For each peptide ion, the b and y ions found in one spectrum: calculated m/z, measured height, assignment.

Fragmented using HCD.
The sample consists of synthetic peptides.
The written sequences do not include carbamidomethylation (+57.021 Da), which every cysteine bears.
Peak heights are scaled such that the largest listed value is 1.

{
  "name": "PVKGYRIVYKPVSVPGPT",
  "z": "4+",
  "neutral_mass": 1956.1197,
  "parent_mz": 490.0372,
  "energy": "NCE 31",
  "peak_list": [[120.066,0.07,"y1"],[197.128,0.69,"b2"],[217.118,1.00,"y2"],[274.140,0.10,"y3"],[325.223,0.09,"b3"],[351.208,0.06,"b6++"],[371.193,0.17,"y4"],[382.245,0.02,"b4"],[402.245,0.03,"b10+++"],[407.750,0.02,"b7++"],[434.596,0.17,"b11+++"],[457.285,0.12,"b8++"],[467.619,0.25,"b12+++"],[471.614,0.05,"y13+++"],[496.629,0.11,"b13+++"],[529.652,0.46,"b14+++"],[538.816,0.18,"b9++"],[544.975,0.02,"y15+++"],[545.308,0.01,"b5"],[557.293,0.03,"y6"],[562.003,0.10,"b15+++"],[581.010,0.88,"b16+++"],[602.864,0.37,"b10++"],[628.866,0.02,"y12++"],[651.390,0.04,"b11++"],[700.924,0.12,"b12++"],[706.917,0.07,"y13++"],[744.440,0.10,"b13++"],[793.974,0.25,"b14++"],[814.493,0.05,"b7"],[881.509,0.06,"y9"],[913.562,0.07,"b8"],[1076.625,0.09,"b9"],[1204.720,0.03,"b10"]]
}

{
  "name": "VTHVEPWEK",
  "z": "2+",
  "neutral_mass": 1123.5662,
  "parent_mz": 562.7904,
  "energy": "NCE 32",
  "peak_list": [[147.113,0.18,"y1"],[201.123,0.06,"b2"],[276.155,0.10,"y2"],[338.182,0.27,"b3"],[437.251,0.09,"b4"],[462.235,0.05,"y3"],[462.732,1.00,"y7++"],[513.256,0.34,"y8++"],[559.287,0.44,"y4"],[566.293,0.15,"b5"],[663.346,0.03,"b6"],[688.330,0.17,"y5"],[787.398,0.34,"y6"],[849.425,0.04,"b7"],[924.457,0.13,"y7"],[978.468,0.03,"b8"],[1025.505,0.02,"y8"]]
}

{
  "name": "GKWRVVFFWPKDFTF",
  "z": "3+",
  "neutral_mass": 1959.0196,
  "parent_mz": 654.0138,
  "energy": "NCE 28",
  "peak_list": [[166.086,1.00,"y1"],[186.124,0.10,"b2"],[267.134,0.12,"y2"],[363.724,0.09,"b6++"],[377.692,0.16,"y6++"],[437.258,0.13,"b7++"],[470.732,0.06,"y7++"],[510.793,0.26,"b8++"],[528.304,0.06,"b4"],[603.832,0.39,"b9++"],[726.441,0.13,"b6"],[754.377,0.99,"y6"],[773.919,0.13,"b12++"],[847.454,0.16,"b13++"],[873.509,0.19,"b7"],[887.959,0.15,"y13++"],[897.978,0.41,"b14++"],[940.456,0.21,"y7"],[1020.578,0.37,"b8"],[1087.525,0.08,"y8"],[1206.657,0.29,"b9"]]
}

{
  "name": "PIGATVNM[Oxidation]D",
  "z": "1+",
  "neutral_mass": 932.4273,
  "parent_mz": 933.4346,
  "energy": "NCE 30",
  "peak_list": [[211.144,0.27,"b2"],[268.166,0.45,"b3"],[281.080,0.48,"y2"],[339.203,0.87,"b4"],[395.123,1.00,"y3"],[440.250,0.74,"b5"],[494.192,0.21,"y4"],[539.319,0.50,"b6"],[595.239,0.27,"y5"],[653.362,0.26,"b7"],[723.298,0.13,"y7"],[800.397,0.13,"b8"]]
}

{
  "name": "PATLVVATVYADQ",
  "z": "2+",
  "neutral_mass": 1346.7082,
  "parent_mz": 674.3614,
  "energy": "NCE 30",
  "peak_list": [[147.076,1.00,"y1"],[169.097,0.04,"b2"],[262.103,0.89,"y2"],[270.145,0.18,"b3"],[333.140,0.25,"y3"],[383.229,0.32,"b4"],[482.297,0.49,"b5"],[496.204,0.32,"y4"],[581.366,0.33,"b6"],[595.272,0.09,"y5"],[652.403,0.27,"b7"],[696.320,0.04,"y6"],[753.451,0.12,"b8"],[767.357,0.04,"y7"],[852.519,0.03,"b9"],[1015.582,0.03,"b10"]]
}

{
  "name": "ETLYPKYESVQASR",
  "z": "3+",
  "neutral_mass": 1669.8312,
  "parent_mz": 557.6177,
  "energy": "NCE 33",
  "peak_list": [[175.119,0.09,"y1"],[231.098,0.12,"b2"],[231.127,0.02,"y4++"],[262.151,0.10,"y2"],[280.661,0.02,"y5++"],[333.188,0.34,"y3"],[344.182,0.04,"b3"],[461.247,0.80,"y4"],[534.278,0.30,"y9++"],[560.315,0.16,"y5"],[582.804,1.00,"y10++"],[647.347,0.34,"y6"],[664.336,0.24,"y11++"],[720.878,0.04,"y12++"],[771.402,0.02,"y13++"],[776.390,0.25,"y7"],[939.453,0.60,"y8"],[1067.548,0.08,"y9"],[1111.531,0.01,"b9"],[1164.601,0.08,"y10"]]
}

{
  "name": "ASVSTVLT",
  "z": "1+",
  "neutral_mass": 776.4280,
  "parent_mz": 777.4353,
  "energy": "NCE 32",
  "peak_list": [[233.150,0.23,"y2"],[258.145,0.18,"b3"],[345.177,0.57,"b4"],[446.225,0.74,"b5"],[545.293,1.00,"b6"],[658.377,0.43,"b7"]]
}

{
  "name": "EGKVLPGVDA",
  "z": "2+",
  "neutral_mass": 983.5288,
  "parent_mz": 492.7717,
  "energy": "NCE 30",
  "peak_list": [[187.071,0.20,"b2"],[205.082,1.00,"y2"],[414.235,0.07,"b4"],[428.250,0.05,"y9++"],[458.225,0.44,"y5"],[527.319,0.35,"b5"],[681.393,0.19,"b7"],[780.461,0.38,"b8"],[895.488,0.06,"b9"]]
}

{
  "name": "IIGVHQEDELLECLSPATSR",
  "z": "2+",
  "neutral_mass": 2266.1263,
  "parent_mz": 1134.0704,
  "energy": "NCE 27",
  "peak_list": [[284.197,0.01,"b3"],[520.324,0.03,"b5"],[531.289,0.04,"y5"],[618.321,0.02,"y6"],[648.383,0.02,"b6"],[777.425,0.01,"b7"],[891.435,0.02,"y8"],[892.452,0.02,"b8"],[942.941,0.06,"y16++"],[1020.478,0.03,"y9"],[1020.986,0.04,"y18++"],[1021.495,0.07,"b9"],[1134.579,1.00,"b10"],[1246.646,0.01,"y11"],[1247.663,0.02,"b11"],[1376.706,0.02,"b12"],[1490.716,0.01,"y13"],[1619.758,0.02,"y14"],[1747.817,0.02,"y15"]]
}

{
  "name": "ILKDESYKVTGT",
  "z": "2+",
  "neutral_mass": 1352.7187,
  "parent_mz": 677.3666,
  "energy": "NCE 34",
  "peak_list": [[120.066,0.26,"y1"],[177.087,0.28,"y2"],[227.175,0.48,"b2"],[278.135,0.27,"y3"],[355.270,0.06,"b3"],[377.203,0.07,"y4"],[470.297,0.24,"b4"],[489.269,0.03,"b8++"],[505.298,0.35,"y5"],[538.803,0.06,"b9++"],[564.283,1.00,"y10++"],[599.340,0.10,"b5"],[617.838,0.04,"b11++"],[620.825,0.24,"y11++"],[668.361,0.17,"y6"],[686.372,0.06,"b6"],[755.393,0.13,"y7"],[849.435,0.13,"b7"],[884.436,0.12,"y8"],[977.530,0.09,"b8"],[999.463,0.37,"y9"],[1076.599,0.10,"b9"],[1127.558,0.31,"y10"],[1177.646,0.02,"b10"],[1240.642,0.04,"y11"]]
}

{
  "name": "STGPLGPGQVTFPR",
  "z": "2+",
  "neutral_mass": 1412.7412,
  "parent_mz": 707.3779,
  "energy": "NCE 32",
  "peak_list": [[175.119,0.02,"y1"],[272.172,0.16,"y2"],[343.161,0.04,"b4"],[419.240,0.08,"y3"],[451.248,0.10,"y8++"],[456.245,0.04,"b5"],[479.759,0.09,"y9++"],[513.267,0.03,"b6"],[520.288,0.14,"y4"],[536.301,0.03,"y10++"],[584.827,0.23,"y11++"],[613.338,0.21,"y12++"],[619.356,0.12,"y5"],[747.415,0.05,"y6"],[804.436,0.08,"y7"],[901.489,1.00,"y8"],[958.510,0.99,"y9"],[1071.595,0.14,"y10"],[1168.647,0.05,"y11"],[1225.669,0.06,"y12"]]
}

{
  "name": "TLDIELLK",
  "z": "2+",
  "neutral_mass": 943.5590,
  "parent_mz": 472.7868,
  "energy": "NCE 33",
  "peak_list": [[147.113,0.23,"y1"],[215.139,0.16,"b2"],[260.197,0.20,"y2"],[330.166,0.08,"b3"],[373.281,0.13,"y3"],[422.263,0.02,"y7++"],[443.250,0.03,"b4"],[502.324,0.08,"y4"],[615.408,0.16,"y5"],[730.435,1.00,"y6"],[843.519,0.10,"y7"]]
}